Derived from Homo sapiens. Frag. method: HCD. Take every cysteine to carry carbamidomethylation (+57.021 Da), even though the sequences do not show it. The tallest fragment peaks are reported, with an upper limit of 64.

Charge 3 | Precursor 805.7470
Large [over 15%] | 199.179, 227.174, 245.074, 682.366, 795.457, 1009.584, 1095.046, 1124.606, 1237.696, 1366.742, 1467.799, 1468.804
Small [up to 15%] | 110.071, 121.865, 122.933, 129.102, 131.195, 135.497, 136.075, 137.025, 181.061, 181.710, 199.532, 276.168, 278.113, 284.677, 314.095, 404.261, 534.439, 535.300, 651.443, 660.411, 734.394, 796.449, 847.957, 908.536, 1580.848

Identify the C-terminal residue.
Leucine or isoleucine (L/I)

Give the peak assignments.
a2 at 199.179; y6 at 795.457; y5 at 682.366; y10 at 1237.696; y9 at 1124.606; y8 at 1009.584; y12 M+1 at 1468.804; y12 at 1467.799; b2 at 227.174; y11 at 1366.742; y18^2+ at 1095.046; y4 at 535.300; y14^2+ at 847.957; y13 at 1580.848; imm(Y) at 136.075; y7 at 908.536; y12^2+ at 734.394

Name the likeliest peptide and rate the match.
IIDESYNLTELDTILFM[Oxidation]KQI (99%)

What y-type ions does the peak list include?
y4, y5, y6, y7, y8, y9, y10, y11, y12, y13, y14 and y18.